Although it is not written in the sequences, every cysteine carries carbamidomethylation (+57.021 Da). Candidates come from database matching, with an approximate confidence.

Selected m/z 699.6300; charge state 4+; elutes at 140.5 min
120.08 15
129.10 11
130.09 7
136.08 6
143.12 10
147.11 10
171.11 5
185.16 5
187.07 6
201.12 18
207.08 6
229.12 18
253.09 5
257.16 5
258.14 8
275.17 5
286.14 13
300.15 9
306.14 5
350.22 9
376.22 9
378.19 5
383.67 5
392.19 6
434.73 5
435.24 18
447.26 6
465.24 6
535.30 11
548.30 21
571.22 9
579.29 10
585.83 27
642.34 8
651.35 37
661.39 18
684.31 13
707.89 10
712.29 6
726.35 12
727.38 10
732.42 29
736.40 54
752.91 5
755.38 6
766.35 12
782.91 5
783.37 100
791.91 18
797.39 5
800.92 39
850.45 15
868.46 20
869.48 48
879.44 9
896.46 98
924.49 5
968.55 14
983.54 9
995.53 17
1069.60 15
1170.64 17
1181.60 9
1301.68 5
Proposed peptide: AKVIHDNFGIVEGLMTTVHAITATQK picked at isotope +1
Posterior probability: 90%
Alternative assignments: none in contention
Mods: none | Formula: C124H204N34O37S | Matched intensity: 59% | Bonds covered: 16 of 25 | From protein: Glyceraldehyde-3-phosphate dehydrogenase (GAPDH, P04406) | Location: 161-186 | Stretches of unproven order: A1-I10
Fragment ions:
120.08: immonium F
129.10: y1-H2O+
130.09: y1-NH3+
143.12: int GI-CO
147.11: y1+
171.11: int GI
187.07: int EG
201.12: int TV
229.12: int VE
253.09: int HD
257.16: y2-H2O+
258.14: y2-NH3+
275.17: y2+
286.14: int VEG
300.15: int EGL
350.22: int VIH
376.22: y3+
435.24: y8++
447.26: y4+
465.24: int VIHD
535.30: y10++
548.30: y5+
585.83: y11++
642.34: y12-H2O++
651.35: y12++
661.39: y6+
707.89: y13++
732.42: y7+
736.40: y14++
791.91: y15-H2O++
800.92: y15++
850.45: y16++
869.48: y8+
968.55: y9+
1069.60: y10+
1170.64: y11+
1301.68: y12+

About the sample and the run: Sample from Homo sapiens. Recorded for this sample: run type: fraction series; strain: HEK293; material: cells; dose: 1 mg peptide; fraction: 04. Fragmentation by HCD.